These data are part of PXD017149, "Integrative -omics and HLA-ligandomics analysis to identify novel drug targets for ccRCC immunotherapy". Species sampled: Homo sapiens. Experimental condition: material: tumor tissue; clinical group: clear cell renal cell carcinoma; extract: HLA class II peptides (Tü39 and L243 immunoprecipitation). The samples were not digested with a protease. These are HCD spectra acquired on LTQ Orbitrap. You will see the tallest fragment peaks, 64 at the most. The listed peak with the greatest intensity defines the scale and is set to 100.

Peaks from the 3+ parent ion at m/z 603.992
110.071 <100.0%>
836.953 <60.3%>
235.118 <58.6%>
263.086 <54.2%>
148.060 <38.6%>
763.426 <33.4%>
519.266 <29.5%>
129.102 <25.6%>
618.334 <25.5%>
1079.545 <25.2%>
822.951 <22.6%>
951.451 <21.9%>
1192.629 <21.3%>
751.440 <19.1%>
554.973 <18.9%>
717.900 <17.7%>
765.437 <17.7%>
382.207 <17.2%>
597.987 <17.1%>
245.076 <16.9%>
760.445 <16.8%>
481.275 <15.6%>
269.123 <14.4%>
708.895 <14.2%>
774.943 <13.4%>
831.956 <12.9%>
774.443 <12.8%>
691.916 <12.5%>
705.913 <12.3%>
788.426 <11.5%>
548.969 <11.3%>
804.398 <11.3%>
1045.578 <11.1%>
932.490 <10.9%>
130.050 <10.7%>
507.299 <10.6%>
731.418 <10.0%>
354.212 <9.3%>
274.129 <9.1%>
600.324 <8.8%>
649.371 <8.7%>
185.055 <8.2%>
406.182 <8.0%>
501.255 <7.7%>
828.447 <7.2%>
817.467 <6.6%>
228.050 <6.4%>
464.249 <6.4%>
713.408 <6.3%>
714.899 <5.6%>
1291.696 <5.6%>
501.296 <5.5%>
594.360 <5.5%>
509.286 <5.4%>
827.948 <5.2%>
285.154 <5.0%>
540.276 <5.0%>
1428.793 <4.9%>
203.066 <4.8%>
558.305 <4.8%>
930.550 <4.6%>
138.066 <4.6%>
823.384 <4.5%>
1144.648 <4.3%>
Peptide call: HPGNLVIKQRFSGIDE
ID confidence: confident, 99%
Elemental formula: C80H128N24O24
Matched intensity: 73%
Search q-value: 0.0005
Taxon: Homo sapiens
Measured neutral mass: 1808.954 Da
Stretches of unproven order: G3-N4, R10-G13
Marked peaks: 110.071: imm(H) | 130.050: y1-H2O | 148.060: y1 | 235.118: b2 | 245.076: y2-H2O | 263.086: y2 | 269.123: int PGN | 274.129: b3-H2O | 285.154: int GNL | 382.207: int PGNL | 406.182: b4 | 481.275: int PGNLV | 501.255: b5-H2O | 519.266: b5 | 540.276: y9²⁺ | 558.305: y15³⁺ | 594.360: int PGNLVI | 597.987: precursor-H2O³⁺ | 600.324: b6-H2O | 618.334: b6 | 708.895: b13-H2O²⁺ | 713.408: b7-H2O | 717.900: b13²⁺ | 731.418: b7 | 765.437: b14-H2O²⁺ | 774.443: b14²⁺ | 774.943: b14²⁺ iso1 | 788.426: y14²⁺ | 822.951: b15-H2O²⁺ | 823.384: y7 | 827.948: y15-H2O²⁺ | 828.447: y15-NH3²⁺ | 831.956: b15²⁺ | 836.953: y15²⁺ | 951.451: y8 | 1079.545: y9 | 1192.629: y10 | 1291.696: y11